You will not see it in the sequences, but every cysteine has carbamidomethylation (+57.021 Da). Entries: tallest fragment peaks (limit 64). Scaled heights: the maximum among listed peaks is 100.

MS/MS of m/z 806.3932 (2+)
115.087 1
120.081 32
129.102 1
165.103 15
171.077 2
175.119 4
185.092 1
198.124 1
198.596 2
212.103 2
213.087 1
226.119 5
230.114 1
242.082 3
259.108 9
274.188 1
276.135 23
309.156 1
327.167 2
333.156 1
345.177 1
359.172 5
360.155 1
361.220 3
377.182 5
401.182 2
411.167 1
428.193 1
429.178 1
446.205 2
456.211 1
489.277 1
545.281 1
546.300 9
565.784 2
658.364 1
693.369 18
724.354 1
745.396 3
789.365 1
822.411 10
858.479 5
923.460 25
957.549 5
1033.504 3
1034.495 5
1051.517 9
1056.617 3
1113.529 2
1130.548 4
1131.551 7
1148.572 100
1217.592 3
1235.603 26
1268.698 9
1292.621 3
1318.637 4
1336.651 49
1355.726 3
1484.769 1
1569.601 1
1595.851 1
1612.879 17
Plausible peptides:
1. FQTSPQTEFGQSVR, 99%
Mods: none
Molecular formula: C70H106N20O24
Calculated mass: 1610.7689 Da
Explained intensity: 80%
Bonds covered: 12 of 13
Observed mass: 1610.772 Da
Peak labels: y1 175.119, y2 274.188, y3 361.220, y4 489.277, y5 546.300, y6 693.369, y7 822.411, y8 923.460, y9 1051.517, y10 1148.572, y11 1235.603, y12 1336.651, b2 276.135, b3 377.182, y9-H2O 1033.504, y9-NH3 1034.495, y10-NH3 1131.551, y10-H2O^2 565.784, y11-H2O 1217.592, y12-H2O 1318.637, b2-NH3 259.108, b3-H2O 359.172, b3-NH3 360.155, b4-H2O 446.205, internal SP 185.092, internal PQ-CO 198.124, internal QT-H2O 212.103, internal PQ 226.119, internal QT 230.114, internal PQT-H2O 309.156, internal PQT 327.167, internal FGQ 333.156, internal PQTE 456.211, imm(F) 120.081

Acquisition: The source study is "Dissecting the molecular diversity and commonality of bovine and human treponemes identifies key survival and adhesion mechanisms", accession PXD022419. Conditions of this sample: organism: Treponema phagedenis; material: cell pellet. Enzymatic digestion was performed using trypsin. MS/MS acquired on Q Exactive.